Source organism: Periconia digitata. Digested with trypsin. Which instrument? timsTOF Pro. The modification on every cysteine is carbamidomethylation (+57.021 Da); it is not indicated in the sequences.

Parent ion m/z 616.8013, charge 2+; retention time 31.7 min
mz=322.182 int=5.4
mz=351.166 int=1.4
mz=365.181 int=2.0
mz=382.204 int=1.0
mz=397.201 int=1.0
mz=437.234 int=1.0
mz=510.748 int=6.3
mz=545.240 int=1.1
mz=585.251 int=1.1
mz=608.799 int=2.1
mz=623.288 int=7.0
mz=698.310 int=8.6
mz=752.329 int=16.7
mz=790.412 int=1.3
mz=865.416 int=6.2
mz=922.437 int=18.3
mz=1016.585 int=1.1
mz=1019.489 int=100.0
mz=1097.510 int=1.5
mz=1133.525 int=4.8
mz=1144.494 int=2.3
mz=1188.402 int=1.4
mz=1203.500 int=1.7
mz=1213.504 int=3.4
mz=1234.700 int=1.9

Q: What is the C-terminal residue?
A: Arginine, symbol R.

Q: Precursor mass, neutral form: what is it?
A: From (m/z − 1.00728) × 2 we get 1231.588 Da.

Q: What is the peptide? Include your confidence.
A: VNPGLEWDFR (99%)

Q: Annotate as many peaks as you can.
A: 322.182 y2, 351.166 b4-17, 382.204 int(NPGL), 623.288 y4, 698.310 int(PGLEWD), 752.329 y5, 865.416 y6, 922.437 y7, 1019.489 y8, 1133.525 y9

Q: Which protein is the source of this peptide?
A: Glutamate decarboxylase (PDIGIT_LOCUS9837, A0A9W4UKU9), residues 276 to 285.

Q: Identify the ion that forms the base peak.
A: At m/z 1019.489 the ion is y8, which denotes the last 8 residues (PGLEWDFR), charge 1+.